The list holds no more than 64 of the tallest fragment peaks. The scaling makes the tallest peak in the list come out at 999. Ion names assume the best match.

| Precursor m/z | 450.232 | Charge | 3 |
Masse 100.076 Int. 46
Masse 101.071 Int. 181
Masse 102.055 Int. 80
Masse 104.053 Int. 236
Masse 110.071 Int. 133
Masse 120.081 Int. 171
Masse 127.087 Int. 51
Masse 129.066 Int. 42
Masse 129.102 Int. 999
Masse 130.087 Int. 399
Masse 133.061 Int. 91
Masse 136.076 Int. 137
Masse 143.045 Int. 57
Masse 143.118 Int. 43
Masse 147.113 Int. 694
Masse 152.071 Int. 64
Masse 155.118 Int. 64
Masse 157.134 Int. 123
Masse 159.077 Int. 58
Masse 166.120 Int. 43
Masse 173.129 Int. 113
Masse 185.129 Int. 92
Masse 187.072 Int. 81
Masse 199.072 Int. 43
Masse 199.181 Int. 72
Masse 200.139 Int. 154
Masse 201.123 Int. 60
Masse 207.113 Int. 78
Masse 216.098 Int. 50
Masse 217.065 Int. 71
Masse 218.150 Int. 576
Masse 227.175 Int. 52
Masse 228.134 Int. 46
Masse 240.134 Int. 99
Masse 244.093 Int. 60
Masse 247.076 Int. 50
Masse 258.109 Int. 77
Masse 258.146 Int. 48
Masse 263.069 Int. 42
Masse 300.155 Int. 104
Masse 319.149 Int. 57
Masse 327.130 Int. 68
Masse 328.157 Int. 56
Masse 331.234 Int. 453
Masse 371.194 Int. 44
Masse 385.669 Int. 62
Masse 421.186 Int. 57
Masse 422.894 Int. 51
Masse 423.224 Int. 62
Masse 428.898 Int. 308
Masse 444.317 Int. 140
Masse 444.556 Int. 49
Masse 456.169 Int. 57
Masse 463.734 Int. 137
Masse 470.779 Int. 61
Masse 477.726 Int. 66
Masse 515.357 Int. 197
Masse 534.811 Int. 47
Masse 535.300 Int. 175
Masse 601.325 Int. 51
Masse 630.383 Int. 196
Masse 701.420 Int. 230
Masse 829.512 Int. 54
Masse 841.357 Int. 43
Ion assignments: 101.07: Imm-Q, 102.06: Imm-E, 104.05: Imm-M, 129.10: y1-H2O, 130.09: y1-NH3, 147.11: y1, 157.13: int. AI-CO, 159.08: int. AD-CO, 166.12: y3++, 185.13: int. AI, 187.07: int. AD, 199.07: b2-CH4SO, 199.18: int. IL-CO, 200.14: y2-H2O, 201.12: y2-NH3, 216.10: int. DQ-CO, 218.15: y2, 227.18: int. IL, 240.13: int. EK-H2O, 244.09: int. DQ, 258.11: int. QE, 258.15: int. EK, 263.07: b2, 300.16: int. DAI, 327.13: b3-CH4SO, 331.23: y3, 371.19: int. ADAI, 428.90: precursor-CH4SO+++, 444.32: y4, 444.56: precursor-NH3+++, 470.78: y9-H2O++, 515.36: y5, 534.81: y10-H2O++, 535.30: y10-NH3++, 601.33: y11++, 630.38: y6, 701.42: y7, 829.51: y8
Match: M(+15.99)DQEKADAILAK (firm, 99%)
Molecular formula: C56H97N15O21S
From protein: 3-hydroxybutyryl-CoA dehydrogenase (ANACAC_00254, B0M9N2)
Protein positions: 57-68
Organism: Anaerostipes caccae
Observed mass: 1347.674 Da

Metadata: The study covers Anaerostipes caccae and Pseudoramibacter alactolyticus. Recorded for this sample: material: cells; time: mid-exponential phase. The peptides come from proteins digested with trypsin. The instrument in this experiment was Q Exactive; ions were fragmented by HCD.